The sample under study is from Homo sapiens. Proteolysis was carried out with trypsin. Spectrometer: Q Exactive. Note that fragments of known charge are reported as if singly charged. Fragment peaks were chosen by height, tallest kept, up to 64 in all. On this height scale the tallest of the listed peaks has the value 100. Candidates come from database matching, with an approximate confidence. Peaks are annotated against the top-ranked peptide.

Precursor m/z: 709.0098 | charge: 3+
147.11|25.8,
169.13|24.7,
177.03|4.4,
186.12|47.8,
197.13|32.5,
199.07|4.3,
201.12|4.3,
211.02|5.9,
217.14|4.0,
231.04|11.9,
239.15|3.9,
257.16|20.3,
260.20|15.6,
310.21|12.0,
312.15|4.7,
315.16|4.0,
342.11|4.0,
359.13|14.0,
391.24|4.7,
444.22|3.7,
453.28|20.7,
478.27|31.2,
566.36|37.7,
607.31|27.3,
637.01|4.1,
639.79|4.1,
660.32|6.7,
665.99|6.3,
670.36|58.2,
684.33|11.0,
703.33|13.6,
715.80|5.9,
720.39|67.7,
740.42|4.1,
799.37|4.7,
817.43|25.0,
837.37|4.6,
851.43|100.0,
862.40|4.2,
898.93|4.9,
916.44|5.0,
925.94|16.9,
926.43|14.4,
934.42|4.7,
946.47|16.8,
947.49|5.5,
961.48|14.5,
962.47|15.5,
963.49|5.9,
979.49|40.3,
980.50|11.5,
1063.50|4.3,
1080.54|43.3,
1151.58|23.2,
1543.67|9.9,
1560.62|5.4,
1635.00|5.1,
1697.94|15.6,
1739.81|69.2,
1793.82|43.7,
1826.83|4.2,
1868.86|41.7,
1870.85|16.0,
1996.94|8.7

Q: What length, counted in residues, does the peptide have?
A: The peptide has 17 residues.

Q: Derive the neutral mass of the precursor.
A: 2124.008 Da, the result of (m/z minus 1.00728) times 3.

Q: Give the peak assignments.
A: 147.11: y1 | 169.13: int(PV-CO) | 186.12: int(GK) | 197.13: int(PV) | 239.15: b3-H2O | 257.16: b3 | 260.20: y2 | 310.21: int(PVI) | 391.24: y3 | 453.28: b5 | 478.27: y4 | 566.36: b6 | 607.31: y5 | 703.33: precursor-NH3+++ | 720.39: y6 | 851.43: y7 | 961.48: y8-H2O | 962.47: y8-NH3 | 979.49: y8 | 1080.54: y9 | 1151.58: y10 | 1868.86: y14 | 1996.94: y15

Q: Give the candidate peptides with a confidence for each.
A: AGKPVIC[Glutathione]ATQMLESMIK
Confidence in the match: 90%

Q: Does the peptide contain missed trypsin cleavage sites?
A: No site was missed.

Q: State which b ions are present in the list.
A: b3, b5 and b6.

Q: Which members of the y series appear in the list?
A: y1, y2, y3, y4, y5, y6, y7, y8, y9, y10, y14 and y15.